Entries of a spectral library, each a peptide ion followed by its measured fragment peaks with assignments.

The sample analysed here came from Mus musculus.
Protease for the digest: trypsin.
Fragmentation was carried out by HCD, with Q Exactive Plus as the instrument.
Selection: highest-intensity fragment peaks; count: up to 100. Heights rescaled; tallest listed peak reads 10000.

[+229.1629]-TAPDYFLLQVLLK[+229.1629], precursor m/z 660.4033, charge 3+
101.071 ... 489 = imm Q
103.054 ... 307
110.071 ... 901
120.081 ... 10000 = imm F
136.075 ... 2812 = imm Y
136.080 ... 108
155.117 ... 110
175.156 ... 107
176.159 ... 325
182.128 ... 243
183.113 ... 397
185.164 ... 301 = VL-CO internal
188.159 ... 111
199.180 ... 837 = LL-CO internal
200.139 ... 752 = QV-CO internal
210.123 ... 250
213.159 ... 258 = VL internal
225.122 ... 252
227.175 ... 436 = LL internal
228.133 ... 433 = QV internal
230.169 ... 3391 = whole tag
242.149 ... 1622 = LQ internal
248.180 ... 947
261.159 ... 119 = FL internal
323.206 ... 116
331.216 ... 872 = b1
331.253 ... 130
341.218 ... 412 = LQV internal
355.232 ... 290 = LLQ internal
359.248 ... 121 = y1-NH3
374.259 ... 279 = a2
375.203 ... 127
376.148 ... 105 = PDY internal
376.274 ... 7861 = y1
386.259 ... 126
389.201 ... 996
402.254 ... 1847 = b2
406.282 ... 110
462.735 ... 1665
473.290 ... 102
489.358 ... 5518 = y2
490.317 ... 649
501.321 ... 108
519.276 ... 1058
577.482 ... 212
596.869 ... 270
602.442 ... 5239 = y3
603.399 ... 320
614.332 ... 5220 = b4
689.385 ... 128
697.894 ... 244
698.396 ... 294
701.510 ... 1935 = y4
739.413 ... 306
739.916 ... 358
743.442 ... 260
748.417 ... 417
749.396 ... 407 = a5
777.395 ... 7090 = b5
812.543 ... 553 = y5-NH3
829.568 ... 833 = y5
842.512 ... 220
843.516 ... 232
875.495 ... 113
896.466 ... 1037 = a6
924.462 ... 6455 = b6
941.582 ... 119
942.580 ... 259
942.660 ... 156 = y6
1009.546 ... 262 = a7
1010.553 ... 329 = a7 13C
1037.545 ... 2247 = b7
1054.661 ... 112
1055.662 ... 285
1150.627 ... 369 = b8
1151.627 ... 376 = b8 13C
1279.701 ... 182
Assignment confidence: very strong, 99%

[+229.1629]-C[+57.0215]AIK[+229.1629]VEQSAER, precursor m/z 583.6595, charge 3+
102.055 ... 584 = imm E
110.071 ... 2592
112.087 ... 1077 = imm R-NH3
115.087 ... 494
116.071 ... 1089
136.076 ... 230
143.117 ... 707
145.031 ... 639
157.132 ... 612
158.092 ... 1332 = y1-NH3
171.112 ... 706
173.128 ... 3551
173.149 ... 441
175.118 ... 10000 = y1
175.156 ... 557
176.159 ... 833
186.152 ... 630
188.159 ... 977
198.123 ... 423
201.102 ... 834
201.123 ... 746
226.118 ... 622
230.169 ... 8742 = whole tag
234.025 ... 248
234.343 ... 488
247.196 ... 1124
248.180 ... 969
254.149 ... 253
255.144 ... 249
262.206 ... 270
269.124 ... 742
269.159 ... 593
272.172 ... 394
287.134 ... 743 = y2-NH3
362.205 ... 1336 = a1
364.232 ... 234
376.274 ... 878
390.199 ... 2061 = b1
432.256 ... 532
452.295 ... 753
461.237 ... 2339 = b2
462.232 ... 704 = y4
465.789 ... 227
466.292 ... 3371 = b4(2+)
472.286 ... 1173
473.327 ... 768
485.211 ... 535
501.829 ... 727
504.192 ... 3777
515.826 ... 1747 = b5(2+)
546.325 ... 258 = a3
551.844 ... 958
566.205 ... 782
566.349 ... 698
567.210 ... 786
571.354 ... 225
572.277 ... 240 = y5-H2O
574.320 ... 1556 = b3
577.661 ... 223 = p-H2O(3+)
577.990 ... 1141 = p-NH3(3+)
580.348 ... 2830 = b6(2+)
580.755 ... 239
588.331 ... 742 = y8(2+)
590.286 ... 1795 = y5
591.348 ... 554
630.378 ... 561
632.372 ... 1680
644.375 ... 2221 = b7(2+)
672.403 ... 993
673.894 ... 596
678.887 ... 1438 = b8-H2O(2+)
680.390 ... 1600 = y10(2+)
687.391 ... 250
687.893 ... 1950 = b8(2+)
709.412 ... 644
714.903 ... 583 = b9-NH3(2+)
719.328 ... 1100 = y6
723.411 ... 1080 = b9(2+)
743.434 ... 279
760.404 ... 1857
773.934 ... 682
787.409 ... 221
787.929 ... 1589 = b10(2+)
789.415 ... 520
795.923 ... 2566
796.424 ... 7186
796.924 ... 9499
818.398 ... 827 = y7
842.505 ... 1119
873.518 ... 265
874.521 ... 439
1204.656 ... 237
1364.700 ... 226
1416.694 ... 226
1418.710 ... 494
1432.710 ... 535
1434.714 ... 831
1435.722 ... 949
1438.736 ... 1111
1440.727 ... 646
Assignment confidence: very strong, 99%

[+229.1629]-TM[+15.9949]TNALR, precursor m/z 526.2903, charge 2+
107.967 ... 2220
110.071 ... 200
112.087 ... 152 = imm R-NH3
115.087 ... 113
116.071 ... 182
156.113 ... 129
157.108 ... 100 = y1-H2O
157.133 ... 122
158.092 ... 526 = y1-NH3
175.118 ... 2639 = y1
175.155 ... 109
188.159 ... 130
203.183 ... 195
230.169 ... 859 = whole tag
247.196 ... 464
248.180 ... 128
271.175 ... 349 = y2-NH3
287.191 ... 131
288.203 ... 108 = y2
303.222 ... 606 = a1
306.170 ... 155
331.217 ... 363 = b1
338.170 ... 111
350.693 ... 118
382.693 ... 107
414.254 ... 152 = b2-CH4SO
427.285 ... 142
428.852 ... 158
455.280 ... 259
472.278 ... 610
485.286 ... 301
494.291 ... 10000 = p-CH4SO(2+)
498.322 ... 163
515.302 ... 207 = b3-CH4SO
518.778 ... 369
574.329 ... 161 = y5
582.298 ... 151
601.349 ... 100
629.343 ... 903 = b4-CH4SO
631.350 ... 1321
657.365 ... 280 = y6-CH4SO
672.386 ... 304
693.342 ... 186 = b4
700.380 ... 1056 = b5-CH4SO
715.371 ... 178
758.411 ... 283
764.379 ... 202 = b5
813.460 ... 206 = b6-CH4SO
829.449 ... 468
830.448 ... 748
831.450 ... 942
Assignment confidence: very strong, 99%

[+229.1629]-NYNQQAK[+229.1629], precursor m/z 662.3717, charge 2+
101.071 ... 188 = imm Q
101.100 ... 136
110.071 ... 222
136.075 ... 434 = imm Y
153.152 ... 101
156.123 ... 182
157.132 ... 162
159.133 ... 105
173.149 ... 720
175.118 ... 199
175.156 ... 136
176.159 ... 1043
186.152 ... 583
188.159 ... 879
230.169 ... 10000 = whole tag
236.091 ... 140
247.196 ... 416
248.180 ... 534
262.207 ... 195
273.211 ... 218
274.016 ... 214
278.112 ... 203 = YN internal
313.161 ... 728
316.217 ... 1147 = a1
330.270 ... 181
344.212 ... 4374 = b1
376.274 ... 2936 = y1
447.311 ... 2702 = y2
457.295 ... 205
479.280 ... 1909 = a2
507.274 ... 1647 = b2
524.302 ... 167
533.662 ... 216
557.360 ... 174 = y3-H2O
558.345 ... 340 = y3-NH3
575.369 ... 1165 = y3
576.295 ... 363
579.295 ... 140
579.511 ... 138
593.324 ... 407 = a3
621.316 ... 1622 = b3
638.346 ... 647
639.868 ... 153
645.346 ... 147
653.370 ... 173 = p-H2O(2+)
653.858 ... 4143 = p-NH3(2+)
685.415 ... 206 = y4-H2O
686.399 ... 466 = y4-NH3
703.424 ... 885 = y4
721.378 ... 751 = a4
749.374 ... 1512 = b4
766.398 ... 667
783.415 ... 146
817.468 ... 1381 = y5
849.436 ... 382 = a5
877.434 ... 1314 = b5
914.451 ... 135
948.467 ... 915 = b6
963.509 ... 141 = y6-NH3
966.479 ... 358
980.528 ... 894 = y6
1077.548 ... 161
1094.575 ... 960
1148.585 ... 589
1149.586 ... 703
1150.591 ... 792
1165.615 ... 1422
1166.612 ... 3200
1168.616 ... 2540
Assignment confidence: very strong, 99%